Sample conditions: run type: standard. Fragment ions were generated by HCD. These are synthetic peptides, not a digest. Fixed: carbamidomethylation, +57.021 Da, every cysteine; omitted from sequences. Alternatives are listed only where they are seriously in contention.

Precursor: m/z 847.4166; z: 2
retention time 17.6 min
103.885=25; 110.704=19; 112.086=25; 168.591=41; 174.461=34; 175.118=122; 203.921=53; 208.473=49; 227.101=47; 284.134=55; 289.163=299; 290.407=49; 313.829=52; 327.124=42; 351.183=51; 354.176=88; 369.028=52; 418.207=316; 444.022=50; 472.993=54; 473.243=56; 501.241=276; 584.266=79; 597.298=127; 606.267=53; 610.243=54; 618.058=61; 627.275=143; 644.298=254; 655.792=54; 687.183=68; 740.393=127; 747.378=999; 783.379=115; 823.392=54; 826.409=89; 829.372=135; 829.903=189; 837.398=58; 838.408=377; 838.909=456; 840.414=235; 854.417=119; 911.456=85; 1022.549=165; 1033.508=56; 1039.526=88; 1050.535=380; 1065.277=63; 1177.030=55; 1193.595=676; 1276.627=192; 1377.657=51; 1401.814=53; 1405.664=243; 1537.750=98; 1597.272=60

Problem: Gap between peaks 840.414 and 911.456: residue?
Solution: The gap comes to 71.042. The residue that fits is alanine (A), residue mass 71.037.

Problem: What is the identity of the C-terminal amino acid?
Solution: Arginine, R.

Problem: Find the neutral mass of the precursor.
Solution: It is 1692.819 Da, since (m/z − 1.00728) × 2 gives that value.

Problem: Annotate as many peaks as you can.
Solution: 175.12 (y1 +R) | 289.16 (y3 +GG) | 418.21 (y4 +E) | 644.30 (y6 +PE) | 840.41 (y8 +PV) | 911.46 (y9 +A) | 1039.53 (y11 +GA) | 1193.60 (y13 +PG) | 597.30 (y13^2+) | 747.38 (y16^2+ +GSR) | 501.24 (b5) | 783.38 (b9) | 854.42 (b10 +A) | 1050.54 (b12 +PV) | 1276.63 (b14 +PE) | 1405.66 (b15 +E) | 627.28 (y6-NH3) | 823.39 (y8-NH3) | 327.12 (b4-H2O) | 837.40 (b10-NH3) | 1033.51 (b12-NH3) | 838.41 (precursor-H2O^2+) | 838.91 (precursor-NH3^2+) | 227.10 (PE internal) | 354.18 (PGGAA internal) | 112.09 (Imm-R-NH3)

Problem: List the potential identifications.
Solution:
#1 AEGSRPGGAAPVPEEGGR (confidence 99%)